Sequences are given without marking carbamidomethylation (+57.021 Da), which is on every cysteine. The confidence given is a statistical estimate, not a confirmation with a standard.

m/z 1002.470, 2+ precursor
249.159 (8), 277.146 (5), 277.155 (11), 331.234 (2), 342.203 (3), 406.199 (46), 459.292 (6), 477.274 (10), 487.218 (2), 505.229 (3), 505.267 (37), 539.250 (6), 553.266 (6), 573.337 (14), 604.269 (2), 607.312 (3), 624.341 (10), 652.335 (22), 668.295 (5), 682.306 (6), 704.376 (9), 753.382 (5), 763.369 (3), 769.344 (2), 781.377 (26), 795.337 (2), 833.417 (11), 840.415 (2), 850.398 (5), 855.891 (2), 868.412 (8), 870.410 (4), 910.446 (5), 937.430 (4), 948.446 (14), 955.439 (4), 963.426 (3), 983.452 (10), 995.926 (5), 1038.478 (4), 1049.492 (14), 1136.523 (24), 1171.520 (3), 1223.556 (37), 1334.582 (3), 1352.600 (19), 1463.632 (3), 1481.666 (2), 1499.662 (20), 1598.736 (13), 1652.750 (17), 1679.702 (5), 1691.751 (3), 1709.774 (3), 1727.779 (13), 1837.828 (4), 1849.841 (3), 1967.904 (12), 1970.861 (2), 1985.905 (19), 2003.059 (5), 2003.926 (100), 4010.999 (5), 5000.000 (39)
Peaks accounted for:
mz,ion
331.234,y3 +ALK
459.292,y4 +Q
573.337,y5 +N
704.376,y6 +M
833.417,y7 +E
948.446,y8 +D
1049.492,y9 +T
1136.523,y10 +S
1223.556,y11 +S
1352.600,y12 +E
1499.662,y13 +F
1598.736,y14 +V
1727.779,y15 +E
277.155,b2 +YI
406.199,b3 +E
505.267,b4 +V
652.335,b5 +F
781.377,b6 +E
868.412,b7 +S
955.439,b8 +S
1171.520,b10 +TD
1334.582,y12-H2O
668.295,y12-NH3 2+
1481.666,y13-H2O
1709.774,y15-H2O
763.369,b6-H2O
850.398,b7-H2O
937.430,b8-H2O
1038.478,b9-H2O
249.159,a2
477.274,a4
624.341,a5
753.382,a6
840.415,a7
2003.926,precursor
342.203,IEV internal
505.229,EVFE internal
Candidate: YIEVFESSTDEMNQALK 99%
PTMs: none
Explained intensity: 74%

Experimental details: Sample source (organism): Adineta vaga. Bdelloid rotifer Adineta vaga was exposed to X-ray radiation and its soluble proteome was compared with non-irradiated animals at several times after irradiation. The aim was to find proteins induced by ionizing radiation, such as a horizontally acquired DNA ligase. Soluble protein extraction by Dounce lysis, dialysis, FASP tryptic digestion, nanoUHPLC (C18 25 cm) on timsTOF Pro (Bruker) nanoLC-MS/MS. Protease for the digest: trypsin. Spectra from timsTOF Pro.